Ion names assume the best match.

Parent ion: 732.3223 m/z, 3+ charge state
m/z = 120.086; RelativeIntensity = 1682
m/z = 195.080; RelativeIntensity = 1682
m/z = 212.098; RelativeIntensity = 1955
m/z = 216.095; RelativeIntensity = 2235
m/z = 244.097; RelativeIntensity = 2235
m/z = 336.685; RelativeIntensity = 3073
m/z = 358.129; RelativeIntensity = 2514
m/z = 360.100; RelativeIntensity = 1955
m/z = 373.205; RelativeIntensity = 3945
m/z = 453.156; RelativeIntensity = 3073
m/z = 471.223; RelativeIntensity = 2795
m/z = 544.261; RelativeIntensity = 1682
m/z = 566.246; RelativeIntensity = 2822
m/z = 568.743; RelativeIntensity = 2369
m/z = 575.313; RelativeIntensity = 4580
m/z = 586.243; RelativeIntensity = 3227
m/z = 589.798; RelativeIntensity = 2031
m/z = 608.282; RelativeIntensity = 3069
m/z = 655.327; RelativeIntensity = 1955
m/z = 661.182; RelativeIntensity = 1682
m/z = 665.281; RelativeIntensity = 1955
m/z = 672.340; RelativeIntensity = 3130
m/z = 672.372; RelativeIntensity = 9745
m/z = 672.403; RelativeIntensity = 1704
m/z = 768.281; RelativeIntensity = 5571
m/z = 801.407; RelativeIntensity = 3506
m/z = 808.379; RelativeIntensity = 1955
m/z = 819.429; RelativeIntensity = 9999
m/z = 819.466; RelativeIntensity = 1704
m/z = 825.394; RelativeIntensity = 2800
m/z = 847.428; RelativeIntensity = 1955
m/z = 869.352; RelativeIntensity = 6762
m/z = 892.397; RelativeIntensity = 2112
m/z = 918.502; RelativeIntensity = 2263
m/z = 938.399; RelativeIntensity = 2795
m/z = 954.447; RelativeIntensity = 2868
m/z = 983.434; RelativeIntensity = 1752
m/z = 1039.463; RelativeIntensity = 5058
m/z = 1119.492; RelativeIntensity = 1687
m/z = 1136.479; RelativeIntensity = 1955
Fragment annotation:
216.095: a2
244.097: b2
336.685: y6^2+
358.129: b3
471.223: b4
575.313: y5
586.243: b5
672.372: y6
819.429: y7
918.502: y8
Shortlist:
1. NENLDC(+57.02)NSDSQVFPSLNNK (prob. 0.90)
Theoretical neutral mass: 2193.9597 Da
Mass error: -6.6 ppm
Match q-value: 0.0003
Order not shown by the fragments: N1-E2, C6-Q11, S15-K19

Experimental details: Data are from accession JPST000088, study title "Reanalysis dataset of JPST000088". Sample source (organism): Homo sapiens. Human dermal fibroblast proteome digested, analysed without prefractionation on a two-meter-long monolithic silica C18 capillary column coupled to a TripleTOF 5600; searched with ProteinPilot, X!Tandem and Comet at 1% FDR. Proteolysis was carried out with trypsin. The mass spectrometer used for acquisition was TripleTOF 5600.